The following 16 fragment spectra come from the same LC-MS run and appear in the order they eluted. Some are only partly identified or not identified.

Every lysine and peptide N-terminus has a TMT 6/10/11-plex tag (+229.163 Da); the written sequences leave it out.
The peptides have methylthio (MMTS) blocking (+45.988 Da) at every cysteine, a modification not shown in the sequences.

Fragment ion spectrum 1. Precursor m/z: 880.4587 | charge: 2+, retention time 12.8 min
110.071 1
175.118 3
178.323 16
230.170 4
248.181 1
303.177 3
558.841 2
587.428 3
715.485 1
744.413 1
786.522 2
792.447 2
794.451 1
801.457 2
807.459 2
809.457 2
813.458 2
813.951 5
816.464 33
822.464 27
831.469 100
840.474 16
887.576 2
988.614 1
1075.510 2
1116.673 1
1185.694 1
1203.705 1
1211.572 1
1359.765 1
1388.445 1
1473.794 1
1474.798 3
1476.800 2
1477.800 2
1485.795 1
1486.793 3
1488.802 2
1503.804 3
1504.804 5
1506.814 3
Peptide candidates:
- KQATTQSSS(+79.97)QR 45%
- KQATTQSS(+79.97)SQR 45%
- KQATTQS(+79.97)SSQR 10%
The site of the modification is ambiguous.
Protein's organism: Mus musculus
Explained peaks, taking the likeliest candidate:
  175.118 y1
  230.170 intact tag
  303.177 y2
  558.841 b6++
  587.428 b1
  715.485 b2
  744.413 b10-H3PO4++
  786.522 b3
  831.469 parent-H3PO4++
  887.576 b4
  988.614 b5
  1075.510 y10-H3PO4
  1116.673 b6
  1185.694 b7-H2O
  1203.705 b7
  1359.765 b9-H3PO4

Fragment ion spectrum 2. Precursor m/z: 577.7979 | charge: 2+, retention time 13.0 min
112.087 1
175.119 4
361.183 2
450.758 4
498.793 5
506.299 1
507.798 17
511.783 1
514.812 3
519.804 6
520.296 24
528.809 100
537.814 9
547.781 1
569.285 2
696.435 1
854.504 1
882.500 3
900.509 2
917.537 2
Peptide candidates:
- LRQS(+79.97)GER 90%
Molecular formula: C41[13C]4H81N15[15N]O17P | Monoisotopic mass: 1153.5808 Da | Precursor error: +0.4 ppm | Matched intensity: 59% | Protein's organism: Mus musculus
Explained peaks:
  112.087 imm(R-NH3)
  175.119 y1
  361.183 y3
  528.809 parent-H3PO4++
  569.285 parent-NH3++
  696.435 b4-H3PO4
  882.500 b6-H3PO4

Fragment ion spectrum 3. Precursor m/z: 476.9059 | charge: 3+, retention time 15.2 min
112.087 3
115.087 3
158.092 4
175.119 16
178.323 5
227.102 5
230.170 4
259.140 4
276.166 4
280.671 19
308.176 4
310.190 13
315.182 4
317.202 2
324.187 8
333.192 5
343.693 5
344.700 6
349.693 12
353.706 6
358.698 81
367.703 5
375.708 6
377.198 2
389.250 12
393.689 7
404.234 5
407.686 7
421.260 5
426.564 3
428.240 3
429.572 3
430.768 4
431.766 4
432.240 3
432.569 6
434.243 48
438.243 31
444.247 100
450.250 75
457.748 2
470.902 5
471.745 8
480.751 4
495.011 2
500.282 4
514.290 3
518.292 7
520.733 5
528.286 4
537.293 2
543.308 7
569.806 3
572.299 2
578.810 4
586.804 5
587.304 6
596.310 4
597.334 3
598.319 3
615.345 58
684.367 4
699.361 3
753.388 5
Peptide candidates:
- SSRSS(+79.97)PELTR 90%
- SSRS(+79.97)SPELTR 5%
The site of the modification is ambiguous.
Molecular formula: C52[13C]4H99N17[15N]O23P | Monoisotopic mass: 1427.6973 Da | Precursor error: -1.0 ppm | Matched intensity: 57% | Protein's organism: Mus musculus
Explained peaks, taking the likeliest candidate:
  112.087 imm(R-NH3)
  158.092 y1-NH3
  175.119 y1
  227.102 PE internal
  230.170 intact tag
  259.140 y2-NH3
  276.166 y2
  280.671 b3++
  308.176 y5++
  315.182 b4-H2O++
  317.202 b1
  324.187 b4++
  358.698 b5-H3PO4++
  389.250 y3
  404.234 b2
  407.686 b5++
  444.247 parent-H3PO4+++
  470.902 parent-H2O+++
  471.745 b7-H3PO4++
  500.282 y4-H2O
  518.292 y4
  520.733 b7++
  528.286 b8-H3PO4++
  543.308 b3-NH3
  578.810 b9-H3PO4++
  597.334 y5-H2O
  598.319 y5-NH3
  615.345 y5
  684.367 y6-H3PO4

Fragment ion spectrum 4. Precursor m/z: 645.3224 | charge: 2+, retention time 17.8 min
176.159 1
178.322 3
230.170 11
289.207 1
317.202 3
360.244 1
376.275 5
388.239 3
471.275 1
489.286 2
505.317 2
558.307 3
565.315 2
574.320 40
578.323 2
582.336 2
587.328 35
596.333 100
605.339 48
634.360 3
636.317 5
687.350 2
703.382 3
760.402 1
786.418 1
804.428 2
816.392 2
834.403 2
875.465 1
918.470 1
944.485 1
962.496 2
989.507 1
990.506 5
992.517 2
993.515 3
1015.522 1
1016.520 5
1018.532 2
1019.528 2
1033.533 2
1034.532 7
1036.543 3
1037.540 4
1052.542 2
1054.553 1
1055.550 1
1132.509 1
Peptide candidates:
- SATS(+79.97)EEK 98%
Molecular formula: C45[13C]8H91N10[15N]2O22P | Monoisotopic mass: 1288.6318 Da | Precursor error: -1.2 ppm | Matched intensity: 45%
Explained peaks:
  230.170 intact tag
  289.207 a1
  317.202 b1
  360.244 a2
  376.275 y1
  388.239 b2
  471.275 b3-H2O
  489.286 b3
  505.317 y2
  558.307 b4-H3PO4
  596.333 parent-H3PO4++
  634.360 y3
  636.317 parent-H2O++
  687.350 b5-H3PO4
  703.382 y4-H3PO4
  804.428 y5-H3PO4
  816.392 b6-H3PO4
  875.465 y6-H3PO4

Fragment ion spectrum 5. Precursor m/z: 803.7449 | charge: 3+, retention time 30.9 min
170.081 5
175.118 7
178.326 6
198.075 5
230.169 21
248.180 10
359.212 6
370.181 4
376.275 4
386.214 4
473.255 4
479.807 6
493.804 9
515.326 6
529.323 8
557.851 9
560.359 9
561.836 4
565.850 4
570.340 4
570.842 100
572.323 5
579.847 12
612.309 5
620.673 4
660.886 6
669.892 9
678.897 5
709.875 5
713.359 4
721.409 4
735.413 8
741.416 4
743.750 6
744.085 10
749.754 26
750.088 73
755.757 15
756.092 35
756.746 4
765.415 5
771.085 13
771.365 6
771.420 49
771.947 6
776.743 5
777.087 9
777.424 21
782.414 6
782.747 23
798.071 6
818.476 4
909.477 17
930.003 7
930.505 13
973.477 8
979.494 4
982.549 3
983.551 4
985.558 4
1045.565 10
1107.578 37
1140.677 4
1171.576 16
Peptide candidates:
- ENVGKAT(+79.97)PTPVTPEM(+15.99)QR 98%
Molecular formula: C94[13C]8H172N25[15N]2O35PS | Monoisotopic mass: 2408.2177 Da | Precursor error: -2.0 ppm | Matched intensity: 40%
Explained peaks:
  175.118 y1
  230.169 intact tag
  359.212 b1
  386.214 y3-CH4SO
  473.255 b2
  493.804 b5++
  529.323 b6++
  570.842 b7-H3PO4++
  572.323 b3
  612.309 y5-CH4SO
  669.892 b9-H3PO4++
  709.875 b9-H2O++
  713.359 y6-CH4SO
  771.085 parent-H3PO4+++
  782.414 parent-CH4SO+++
  798.071 parent-NH3+++
  818.476 b12-H3PO4++
  909.477 y8-CH4SO
  973.477 y8
  1107.578 y10-CH4SO
  1140.677 b7-H3PO4
  1171.576 y10

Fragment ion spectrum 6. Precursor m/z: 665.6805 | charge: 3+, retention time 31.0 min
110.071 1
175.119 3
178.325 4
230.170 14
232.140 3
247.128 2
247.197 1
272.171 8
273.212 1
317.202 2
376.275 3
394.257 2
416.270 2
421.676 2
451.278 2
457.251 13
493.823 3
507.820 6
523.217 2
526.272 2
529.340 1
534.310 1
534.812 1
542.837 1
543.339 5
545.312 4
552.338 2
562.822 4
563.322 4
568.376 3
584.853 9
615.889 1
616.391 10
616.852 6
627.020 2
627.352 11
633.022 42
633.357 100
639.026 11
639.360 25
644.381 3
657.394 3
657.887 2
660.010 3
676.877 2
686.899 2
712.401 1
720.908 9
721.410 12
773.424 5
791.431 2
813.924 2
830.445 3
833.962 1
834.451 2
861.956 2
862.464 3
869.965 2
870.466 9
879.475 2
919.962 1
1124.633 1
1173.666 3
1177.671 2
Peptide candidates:
- SVEVEGPSKS(+79.97)PQGR 85%
- SVEVEGPS(+79.97)KSPQGR 10%
The site of the modification is ambiguous.
Molecular formula: C76[13C]8H142N21[15N]2O30P | Monoisotopic mass: 1994.0240 Da | Precursor error: -2.2 ppm | Matched intensity: 34% | Protein's organism: Mus musculus
Explained peaks, taking the likeliest candidate:
  175.119 y1
  230.170 intact tag
  232.140 y2
  317.202 b1
  416.270 b2
  457.251 y4
  526.272 y5-H3PO4
  534.310 y8-H3PO4++
  534.812 y8-H3PO4++ isotope
  545.312 b3
  562.822 y9-H3PO4++
  563.322 y9-H3PO4++ isotope
  633.022 parent-H3PO4+++
  644.381 b4
  660.010 parent-NH3+++
  676.877 y11-H3PO4++
  720.908 b10-H3PO4++
  721.410 b10-H3PO4++ isotope
  773.424 b5
  830.445 b6
  1124.633 y9-H3PO4

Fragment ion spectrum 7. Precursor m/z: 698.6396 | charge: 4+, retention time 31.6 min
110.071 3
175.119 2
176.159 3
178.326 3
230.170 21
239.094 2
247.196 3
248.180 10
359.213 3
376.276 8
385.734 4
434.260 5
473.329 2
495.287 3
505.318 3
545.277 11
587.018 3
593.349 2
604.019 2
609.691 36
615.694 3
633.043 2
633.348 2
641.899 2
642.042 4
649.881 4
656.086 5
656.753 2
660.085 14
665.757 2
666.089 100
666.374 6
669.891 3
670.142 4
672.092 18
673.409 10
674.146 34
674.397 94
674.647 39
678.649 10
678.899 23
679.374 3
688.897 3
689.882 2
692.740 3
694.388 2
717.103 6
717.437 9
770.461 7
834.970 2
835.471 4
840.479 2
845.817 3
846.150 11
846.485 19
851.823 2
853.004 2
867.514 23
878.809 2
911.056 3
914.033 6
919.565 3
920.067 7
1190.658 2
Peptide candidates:
- EADSKPVSQKS(+79.97)PPPAEK 80%
- EADSKPVS(+79.97)QKSPPPAEK 20%
The site of the modification is ambiguous.
Protein's organism: Mus musculus
Explained peaks, taking the likeliest candidate:
  230.170 intact tag
  359.213 b1
  376.276 y1
  385.734 y5++
  434.260 y6++
  495.287 b5++
  505.318 y2
  545.277 b3
  593.349 b7++
  673.409 y4
  674.146 parent-H3PO4++++
  674.397 parent-H3PO4++++ isotope
  674.647 parent-H3PO4++++ 2nd isotope
  694.388 parent-NH3++++
  770.461 y5
  853.004 y12-H3PO4++
  867.514 y6
  914.033 b11-H3PO4++

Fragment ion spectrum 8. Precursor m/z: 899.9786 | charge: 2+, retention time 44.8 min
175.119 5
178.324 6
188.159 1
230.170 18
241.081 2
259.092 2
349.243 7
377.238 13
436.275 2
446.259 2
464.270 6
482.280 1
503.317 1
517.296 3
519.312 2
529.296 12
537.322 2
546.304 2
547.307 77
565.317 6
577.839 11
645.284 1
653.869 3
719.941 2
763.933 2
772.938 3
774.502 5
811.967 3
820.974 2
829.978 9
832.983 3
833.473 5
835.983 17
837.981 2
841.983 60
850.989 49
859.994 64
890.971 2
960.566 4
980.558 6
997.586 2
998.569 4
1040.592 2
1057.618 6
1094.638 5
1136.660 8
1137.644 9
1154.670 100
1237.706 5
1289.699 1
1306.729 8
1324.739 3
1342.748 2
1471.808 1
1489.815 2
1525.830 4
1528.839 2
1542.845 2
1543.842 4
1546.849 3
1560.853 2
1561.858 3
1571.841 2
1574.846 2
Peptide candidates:
- FST(+79.97)PPGEKLER 99%
Molecular formula: C72[13C]8H130N17[15N]2O25P | Monoisotopic mass: 1797.9432 Da | Precursor error: -0.3 ppm | Matched intensity: 56%
Explained peaks:
  175.119 y1
  230.170 intact tag
  349.243 a1
  377.238 b1
  436.275 a2
  446.259 b2-H2O
  464.270 b2
  547.307 b3-H3PO4
  577.839 y8++
  645.284 b3
  763.933 b10-H3PO4++
  774.502 y4
  850.989 parent-H3PO4++
  890.971 parent-H2O++
  960.566 y6
  1040.592 y7-NH3
  1057.618 y7
  1136.660 y8-H2O
  1137.644 y8-NH3
  1154.670 y8
  1237.706 y9-H3PO4
  1324.739 y10-H3PO4

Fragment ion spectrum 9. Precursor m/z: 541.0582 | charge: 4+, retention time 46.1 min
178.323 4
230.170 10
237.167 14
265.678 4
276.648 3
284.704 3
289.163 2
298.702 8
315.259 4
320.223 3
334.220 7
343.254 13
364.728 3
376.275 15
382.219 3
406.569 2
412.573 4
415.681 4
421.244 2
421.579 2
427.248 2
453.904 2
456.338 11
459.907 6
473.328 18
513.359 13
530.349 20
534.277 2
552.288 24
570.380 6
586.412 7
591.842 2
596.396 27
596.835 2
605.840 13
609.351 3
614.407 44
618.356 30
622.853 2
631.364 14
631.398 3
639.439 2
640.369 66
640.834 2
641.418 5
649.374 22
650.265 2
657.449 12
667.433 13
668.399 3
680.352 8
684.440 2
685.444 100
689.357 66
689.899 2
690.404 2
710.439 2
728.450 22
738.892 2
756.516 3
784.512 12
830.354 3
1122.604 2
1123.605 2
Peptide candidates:
- LIGTAVPQRTS(+79.97)PTGPK 85%
- LIGTAVPQRT(+79.97)SPTGPK 10%
The site of the modification is ambiguous.
Molecular formula: C87[13C]8H164N23[15N]2O29P | Monoisotopic mass: 2160.2073 Da | Precursor error: -1.7 ppm | Matched intensity: 74% | Protein's organism: Mus musculus
Explained peaks, taking the likeliest candidate:
  230.170 intact tag
  237.167 y2++
  265.678 y3++
  315.259 a1
  343.254 b1
  364.728 y5++
  376.275 y1
  382.219 PQR internal
  456.338 b2
  459.907 y10+++
  473.328 y2
  513.359 b3
  530.349 y3
  586.412 a4
  591.842 y9-H3PO4++
  596.396 b4-H2O
  614.407 b4
  631.398 y4
  640.369 y10-H3PO4++
  640.834 y9++
  650.265 PQRTS(+79.97) internal
  657.449 a5
  667.433 b5-H2O
  668.399 b11-H3PO4++
  680.352 y10-H2O++
  685.444 b5
  689.357 y10++
  689.899 y11-H3PO4++
  690.404 y11-H3PO4++ isotope
  710.439 y5-H2O
  728.450 y5
  738.892 y11++
  756.516 a6
  784.512 b6

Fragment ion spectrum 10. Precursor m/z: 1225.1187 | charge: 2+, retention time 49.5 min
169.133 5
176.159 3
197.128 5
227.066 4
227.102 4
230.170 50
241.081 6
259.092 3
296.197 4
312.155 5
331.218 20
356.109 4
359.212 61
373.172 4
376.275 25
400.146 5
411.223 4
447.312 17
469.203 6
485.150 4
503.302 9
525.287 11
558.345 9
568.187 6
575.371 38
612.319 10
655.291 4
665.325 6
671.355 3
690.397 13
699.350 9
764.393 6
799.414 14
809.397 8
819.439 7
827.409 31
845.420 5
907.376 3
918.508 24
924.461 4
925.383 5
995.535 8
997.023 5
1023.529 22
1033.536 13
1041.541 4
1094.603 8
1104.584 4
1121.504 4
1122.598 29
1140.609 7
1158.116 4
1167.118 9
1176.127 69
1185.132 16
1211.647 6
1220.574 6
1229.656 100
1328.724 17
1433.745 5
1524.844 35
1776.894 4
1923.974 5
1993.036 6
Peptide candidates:
- EPS(+79.97)SSQPVVPVDVEDQAK 45%
- EPSS(+79.97)SQPVVPVDVEDQAK 40%
- EPSSS(+79.97)QPVVPVDVEDQAK 15%
The site of the modification is ambiguous.
Protein's organism: Mus musculus
Explained peaks, taking the likeliest candidate:
  169.133 PV-CO internal
  197.128 PV internal
  230.170 intact tag
  296.197 PVV internal
  312.155 PVD internal
  331.218 a1
  359.212 b1
  376.275 y1
  411.223 VPVD internal
  447.312 y2
  525.287 b3-H3PO4
  558.345 y3-NH3
  575.371 y3
  612.319 b4-H3PO4
  655.291 PVDVED internal
  690.397 y4
  699.350 b5-H3PO4
  819.439 y5
  827.409 b6-H3PO4
  907.376 b6-H2O
  918.508 y6
  924.461 b7-H3PO4
  925.383 b6
  997.023 y17-H3PO4++
  1023.529 b8-H3PO4
  1033.536 y7
  1121.504 b8
  1122.598 b9-H3PO4
  1176.127 parent-H3PO4++
  1211.647 y9-H2O
  1220.574 b9
  1229.656 y9
  1328.724 y10
  1433.745 b12-H3PO4
  1524.844 y12
  1776.894 b15-H3PO4
  1993.036 y17-H3PO4

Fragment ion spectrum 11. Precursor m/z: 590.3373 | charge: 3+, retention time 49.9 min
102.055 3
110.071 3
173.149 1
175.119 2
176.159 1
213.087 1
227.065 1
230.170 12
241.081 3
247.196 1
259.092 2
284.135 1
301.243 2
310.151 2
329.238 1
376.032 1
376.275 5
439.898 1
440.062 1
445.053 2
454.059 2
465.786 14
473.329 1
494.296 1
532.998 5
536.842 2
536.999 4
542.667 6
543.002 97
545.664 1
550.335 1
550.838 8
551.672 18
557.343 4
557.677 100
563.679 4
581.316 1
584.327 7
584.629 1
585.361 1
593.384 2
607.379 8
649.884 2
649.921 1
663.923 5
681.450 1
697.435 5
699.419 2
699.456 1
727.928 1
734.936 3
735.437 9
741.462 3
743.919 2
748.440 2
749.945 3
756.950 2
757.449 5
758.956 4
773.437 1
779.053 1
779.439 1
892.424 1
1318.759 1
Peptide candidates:
- VEKDGLILTS(+79.97)R 65%
- VEKDGLILT(+79.97)SR 35%
The site of the modification is ambiguous.
Protein's organism: Mus musculus
Explained peaks, taking the likeliest candidate:
  102.055 imm(E)
  175.119 y1
  230.170 intact tag
  301.243 a1
  329.238 b1
  465.786 b4++
  494.296 b5++
  550.838 b6++
  557.677 parent-H3PO4+++
  584.327 parent-H2O+++
  607.379 b7++
  663.923 b8++
  741.462 y7-H3PO4

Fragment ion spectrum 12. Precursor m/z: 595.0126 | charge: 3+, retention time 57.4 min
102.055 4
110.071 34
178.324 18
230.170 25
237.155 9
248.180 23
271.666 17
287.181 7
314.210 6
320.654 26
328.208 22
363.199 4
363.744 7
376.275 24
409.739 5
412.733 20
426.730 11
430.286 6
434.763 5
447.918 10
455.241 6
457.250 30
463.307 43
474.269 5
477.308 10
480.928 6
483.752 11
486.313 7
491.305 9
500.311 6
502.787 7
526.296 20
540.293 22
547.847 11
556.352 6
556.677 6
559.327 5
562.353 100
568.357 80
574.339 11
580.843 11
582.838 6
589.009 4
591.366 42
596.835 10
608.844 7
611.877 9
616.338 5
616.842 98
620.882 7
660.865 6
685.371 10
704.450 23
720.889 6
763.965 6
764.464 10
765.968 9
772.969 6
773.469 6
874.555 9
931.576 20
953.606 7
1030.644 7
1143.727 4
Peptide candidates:
- SRS(+79.97)IVGGLLQSK 85%
- S(+79.97)RSIVGGLLQSK 15%
The site of the modification is ambiguous.
Molecular formula: C69[13C]8H138N19[15N]2O24P | Monoisotopic mass: 1782.0170 Da | Precursor error: -0.6 ppm | Matched intensity: 49% | Protein's organism: Mus musculus
Explained peaks, taking the likeliest candidate:
  230.170 intact tag
  237.155 b2++
  271.666 b3-H3PO4++
  287.181 y3-H2O++
  320.654 b3++
  328.208 b4-H3PO4++
  376.275 y1
  426.730 b5++
  434.763 b7-H3PO4++
  455.241 b6++
  463.307 y2
  483.752 b7++
  491.305 b8-H3PO4++
  540.293 b8++
  547.847 b9-H3PO4++
  562.353 parent-H3PO4+++
  574.339 y3-NH3
  589.009 parent-H2O+++
  591.366 y3
  596.835 b9++
  611.877 b10-H3PO4++
  660.865 b10++
  704.450 y4
  874.555 y6
  931.576 y7
  1030.644 y8
  1143.727 y9

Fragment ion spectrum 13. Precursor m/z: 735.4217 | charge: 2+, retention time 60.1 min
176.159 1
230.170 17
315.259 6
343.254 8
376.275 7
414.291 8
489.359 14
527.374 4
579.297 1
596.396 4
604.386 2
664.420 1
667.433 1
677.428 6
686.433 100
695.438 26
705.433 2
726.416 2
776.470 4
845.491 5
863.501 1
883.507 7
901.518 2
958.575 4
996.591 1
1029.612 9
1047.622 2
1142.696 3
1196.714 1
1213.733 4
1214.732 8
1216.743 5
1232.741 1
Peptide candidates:
- IALS(+79.97)ATDLK 99%
Molecular formula: C57[13C]8H115N12[15N]2O21P | Monoisotopic mass: 1468.8308 Da | Precursor error: -1.3 ppm | Matched intensity: 77% | Protein's organism: Mus musculus
Explained peaks:
  230.170 intact tag
  315.259 a1
  343.254 b1
  376.275 y1
  414.291 b2
  489.359 y2
  527.374 b3
  596.396 b4-H3PO4
  604.386 y3
  667.433 b5-H3PO4
  686.433 parent-H3PO4++
  705.433 y4
  726.416 parent-H2O++
  776.470 y5
  845.491 y6-H3PO4
  883.507 b7-H3PO4
  958.575 y7-H3PO4
  996.591 b8-H3PO4
  1029.612 y8-H3PO4

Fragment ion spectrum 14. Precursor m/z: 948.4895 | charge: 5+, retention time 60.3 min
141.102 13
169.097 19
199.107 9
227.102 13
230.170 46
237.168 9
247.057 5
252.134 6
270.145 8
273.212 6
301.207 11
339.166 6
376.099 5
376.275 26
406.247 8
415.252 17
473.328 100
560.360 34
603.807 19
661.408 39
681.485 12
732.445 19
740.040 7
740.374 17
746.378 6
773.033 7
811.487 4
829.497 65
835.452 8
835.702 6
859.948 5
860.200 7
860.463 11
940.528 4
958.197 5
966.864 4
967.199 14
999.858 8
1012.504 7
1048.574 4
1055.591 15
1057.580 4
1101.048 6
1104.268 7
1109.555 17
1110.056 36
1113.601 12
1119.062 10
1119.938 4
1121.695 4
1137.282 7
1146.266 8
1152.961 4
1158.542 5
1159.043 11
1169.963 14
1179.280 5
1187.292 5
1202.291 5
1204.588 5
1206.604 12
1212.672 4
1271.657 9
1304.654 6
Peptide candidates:
- APSHRPCLS(+79.97)PTRPTLGSSDPLIKPSSPAVCPEPATSPK 75%
- APS(+79.97)HRPCLSPTRPTLGSSDPLIKPSSPAVCPEPATSPK 10%
The site of the modification is ambiguous.
Protein's organism: Mus musculus
Explained peaks, taking the likeliest candidate:
  141.102 PA-CO internal
  169.097 PA internal
  199.107 PT internal
  227.102 PE internal
  230.170 intact tag
  237.168 y2++
  247.057 PC internal
  252.134 PAT-H2O internal
  270.145 PAT internal
  273.212 a1
  301.207 b1
  376.099 CPE internal
  376.275 y1
  406.247 y6-H2O++
  415.252 y6++
  473.328 y2
  560.360 y3
  603.807 b9-H3PO4++
  661.408 y4
  681.485 PLIK internal
  732.445 y5
  811.487 y6-H2O
  829.497 y6
  940.528 y7-H2O
  1055.591 y8
  1109.555 b19-H3PO4++
  1110.056 b19-H3PO4++ isotope
  1158.542 b19++
  1159.043 b19++ isotope
  1204.588 y9
  1206.604 b9-H3PO4

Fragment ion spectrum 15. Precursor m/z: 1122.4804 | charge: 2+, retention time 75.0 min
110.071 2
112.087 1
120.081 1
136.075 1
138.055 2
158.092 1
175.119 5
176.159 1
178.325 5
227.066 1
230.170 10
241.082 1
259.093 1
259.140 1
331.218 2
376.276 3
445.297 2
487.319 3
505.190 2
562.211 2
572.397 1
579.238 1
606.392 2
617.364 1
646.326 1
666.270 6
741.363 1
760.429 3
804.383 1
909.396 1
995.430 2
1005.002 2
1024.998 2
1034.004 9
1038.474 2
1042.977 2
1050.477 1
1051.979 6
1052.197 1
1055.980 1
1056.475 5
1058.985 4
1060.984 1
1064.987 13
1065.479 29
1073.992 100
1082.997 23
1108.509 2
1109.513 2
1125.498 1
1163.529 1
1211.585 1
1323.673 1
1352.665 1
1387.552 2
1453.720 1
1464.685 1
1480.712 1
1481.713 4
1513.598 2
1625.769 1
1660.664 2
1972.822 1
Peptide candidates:
- TRFGS(+79.97)CESLLESGPCTR 80%
- TRFGSCES(+79.97)LLESGPCTR 10%
The site of the modification is ambiguous.
Protein's organism: Mus musculus
Explained peaks, taking the likeliest candidate:
  112.087 imm(R-NH3)
  120.081 imm(F)
  158.092 y1-NH3
  175.119 y1
  230.170 intact tag
  259.140 y2-NH3
  331.218 b1
  487.319 b2
  505.190 y4-NH3
  562.211 y5-NH3
  579.238 y5
  606.392 a3
  617.364 b3-NH3
  666.270 y6
  760.429 b5-H3PO4
  1038.474 b7-H3PO4
  1108.509 y10
  1109.513 y10 isotope
  1125.498 b8-H3PO4
  1480.712 b11-H3PO4

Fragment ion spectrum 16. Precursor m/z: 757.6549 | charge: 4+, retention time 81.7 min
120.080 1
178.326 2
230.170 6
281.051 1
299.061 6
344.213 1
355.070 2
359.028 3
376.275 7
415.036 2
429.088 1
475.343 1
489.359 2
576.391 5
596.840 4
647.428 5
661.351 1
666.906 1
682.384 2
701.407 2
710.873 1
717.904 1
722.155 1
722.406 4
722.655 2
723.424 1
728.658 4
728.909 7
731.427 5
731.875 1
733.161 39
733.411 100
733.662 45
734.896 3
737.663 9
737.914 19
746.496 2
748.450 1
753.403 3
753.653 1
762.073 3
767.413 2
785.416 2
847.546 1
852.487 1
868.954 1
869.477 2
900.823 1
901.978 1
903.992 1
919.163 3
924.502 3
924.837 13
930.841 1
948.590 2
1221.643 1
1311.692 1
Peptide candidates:
- NSSTFKS(+79.97)FEERVETTVASLK 65%
- NS(+79.97)STFKSFEERVETTVASLK 15%
- NSS(+79.97)TFKSFEERVETTVASLK 10%
- NSST(+79.97)FKSFEERVETTVASLK 5%
The site of the modification is ambiguous.
Protein's organism: Mus musculus
Explained peaks, taking the likeliest candidate:
  120.080 imm(F)
  230.170 intact tag
  344.213 b1
  376.275 y1
  489.359 y2
  576.391 y3
  596.840 b7-H3PO4++
  647.428 y4
  666.906 y10++
  731.427 y11++
  733.161 parent-H3PO4++++
  733.411 parent-H3PO4++++ isotope
  733.662 parent-H3PO4++++ 2nd isotope
  734.896 b9-H3PO4++
  746.496 y5
  753.403 parent-NH3++++
  753.653 parent-NH3++++ isotope
  847.546 y6
  869.477 y13++
  903.992 y14-H3PO4++
  948.590 y7

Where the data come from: The analysed material came from Mus musculus. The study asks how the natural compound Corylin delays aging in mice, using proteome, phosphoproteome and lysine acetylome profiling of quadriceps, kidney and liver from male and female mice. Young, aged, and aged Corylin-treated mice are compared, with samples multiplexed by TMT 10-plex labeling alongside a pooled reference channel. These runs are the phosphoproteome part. Sample details: strain: C57BL/6J; material: quadriceps muscle; extract: TiO2 phosphopeptide enrichment (acetyl-lysine flow-through); sex: female; mixed groups: young, aged, aged + Corylin, pooled reference. enzyme=trypsin. Instrument used: Orbitrap Fusion Lumos.